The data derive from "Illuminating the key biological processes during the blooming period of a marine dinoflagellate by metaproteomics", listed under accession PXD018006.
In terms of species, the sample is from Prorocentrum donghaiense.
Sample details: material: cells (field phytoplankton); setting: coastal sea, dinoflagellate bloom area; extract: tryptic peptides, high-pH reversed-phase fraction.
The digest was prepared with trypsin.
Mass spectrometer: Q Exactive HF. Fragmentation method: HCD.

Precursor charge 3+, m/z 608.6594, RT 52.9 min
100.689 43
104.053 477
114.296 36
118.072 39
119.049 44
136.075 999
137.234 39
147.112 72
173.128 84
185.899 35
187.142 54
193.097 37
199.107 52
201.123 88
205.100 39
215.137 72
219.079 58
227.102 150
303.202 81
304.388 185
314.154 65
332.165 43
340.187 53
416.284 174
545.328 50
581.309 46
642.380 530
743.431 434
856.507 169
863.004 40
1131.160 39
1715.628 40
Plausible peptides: {"ISMLATMGYITPELVGK": "high"}
Modifications: none
Calculated mass: 1822.9573 Da
Precursor error: -0.5 ppm
Bonds covered: 9 of 16
Protein match: Uncharacterized protein (PCOR1329_LOCUS63015, A0ABN9W0X4)
Stretches of unproven order: I1-S2, L4-Y9, V15-G16
Identified fragments: [(147.112, "y1"), (303.202, "y3"), (416.284, "y4"), (545.328, "y5"), (642.380, "y6"), (743.431, "y7"), (856.507, "y8"), (201.123, "b2"), (332.165, "b3"), (314.154, "b3-H2O"), (173.128, "a2"), (187.142, "IT-CO internal"), (199.107, "TP internal"), (215.137, "IT internal"), (219.079, "SM internal"), (227.102, "PE internal"), (340.187, "PEL internal"), (104.053, "imm(M)"), (136.075, "imm(Y)")]